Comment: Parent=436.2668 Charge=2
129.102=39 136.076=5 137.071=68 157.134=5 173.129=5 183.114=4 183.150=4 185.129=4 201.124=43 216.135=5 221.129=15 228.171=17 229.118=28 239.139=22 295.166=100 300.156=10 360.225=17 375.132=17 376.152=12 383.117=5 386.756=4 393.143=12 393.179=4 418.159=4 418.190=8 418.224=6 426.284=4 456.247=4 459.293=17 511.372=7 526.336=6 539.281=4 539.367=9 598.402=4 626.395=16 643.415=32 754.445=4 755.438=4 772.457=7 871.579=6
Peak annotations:
ion	m/z
y3 +KNV	360.225
y4 +V	459.293
y6 +AI	643.415
y7 +E	772.457
b2 +VE	229.118
b3 +A	300.156
b7	754.445
a2	201.124
Proposed peptides:
- VEAIVKNV (confidence 0.99)
Mods: none; Monoisotopic mass: 870.5175 Da; Precursor mass error: +1.8 ppm; Explained intensity: 27%; Bonds covered: 6 of 7; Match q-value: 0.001; From protein: TATA-binding protein-associated factor 172 (BTAF1, O14981); Protein positions: 66-73; Protein's organism: Homo sapiens; Residues whose order the peaks leave open: K6-N7

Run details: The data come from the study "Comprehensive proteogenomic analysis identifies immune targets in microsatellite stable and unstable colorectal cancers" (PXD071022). Organism of origin: Homo sapiens. The sample: material: primary tumor tissue (large intestine); clinical group: mucinous adenocarcinoma; extract: HLA class I peptides (W6/32 immunoprecipitation). The peptides were not produced by a protease digestion step. Instrument of acquisition: Orbitrap Ascend.